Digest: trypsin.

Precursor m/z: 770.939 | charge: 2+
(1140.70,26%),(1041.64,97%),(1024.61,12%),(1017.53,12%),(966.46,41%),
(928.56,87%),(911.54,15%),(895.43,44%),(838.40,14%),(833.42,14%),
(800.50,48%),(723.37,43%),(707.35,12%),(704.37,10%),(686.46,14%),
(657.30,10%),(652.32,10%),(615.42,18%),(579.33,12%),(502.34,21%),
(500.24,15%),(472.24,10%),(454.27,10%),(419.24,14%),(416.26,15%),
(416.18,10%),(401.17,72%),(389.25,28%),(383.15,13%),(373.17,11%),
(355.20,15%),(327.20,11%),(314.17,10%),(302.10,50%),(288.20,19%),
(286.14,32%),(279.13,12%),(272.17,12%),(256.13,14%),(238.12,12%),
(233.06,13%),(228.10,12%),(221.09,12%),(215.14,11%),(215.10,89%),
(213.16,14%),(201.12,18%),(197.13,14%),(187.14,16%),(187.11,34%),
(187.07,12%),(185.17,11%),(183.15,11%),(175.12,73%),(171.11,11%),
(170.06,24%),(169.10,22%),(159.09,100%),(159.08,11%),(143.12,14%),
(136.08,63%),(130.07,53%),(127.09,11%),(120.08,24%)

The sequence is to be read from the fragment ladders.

From precursor m/z 770.939 and charge 2+, the neutral mass comes to 1539.863 Da.

The y ladder begins at 19.018 (water plus a proton) and is read from the C-terminus:
y1 175.12: +156.10 = R
y2 288.20: +113.08 = L/I
y3 389.25: +101.05 = T
y4 502.34: +113.09 = L/I
y5 615.42: +113.08 = L/I
y6 686.46: +71.04 = A
y7 800.50: +114.04 = N
y8 928.56: +128.06 = Q
y9 1041.64: +113.08 = L/I
y10 1140.70: +99.06 = V
Taking the last y ion from MH+ leaves 400.17 = an unresolved gap

b series, reading in from the N-terminus, initial value a proton (1.007):
b2 215.10: +214.09 = a gap that could be D + V
b3 286.14: +71.04 = A
b4 401.17: +115.03 = D
b5 500.24: +99.07 = V

So far the sequence reads <214.09>ADVLQNALLTLR, with masses in place of the unread parts. Leu and Ile weigh the same, so both are written L.

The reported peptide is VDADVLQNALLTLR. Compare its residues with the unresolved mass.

The gap of 214.09 is VD, calculated 214.095.
Total: 1539.862 Da calculated, 1539.863 Da from the precursor.

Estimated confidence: confident
Assigned peaks:
* 175.12 = y(1)
* 288.20 = y(2)
* 389.25 = y(3)
* 502.34 = y(4)
* 615.42 = y(5)
* 686.46 = y(6)
* 800.50 = y(7)
* 928.56 = y(8)
* 1041.64 = y(9)
* 1140.70 = y(10)
* 215.10 = b(2)
* 286.14 = b(3)
* 401.17 = b(4)
* 500.24 = b(5)
* 1024.61 = y(9)-NH3
* 383.15 = b(4)-H2O
* 723.37 = b(7)-H2O
* 187.11 = a(2)
* 373.17 = a(4)
* 159.08 = internal-DA-CO
* 185.17 = internal-VL-CO
* 187.07 = internal-DA
* 187.14 = internal-LT-CO
* 197.13 = internal-LT-H2O
* 213.16 = internal-VL
* 215.14 = internal-LT
* 302.10 = internal-DAD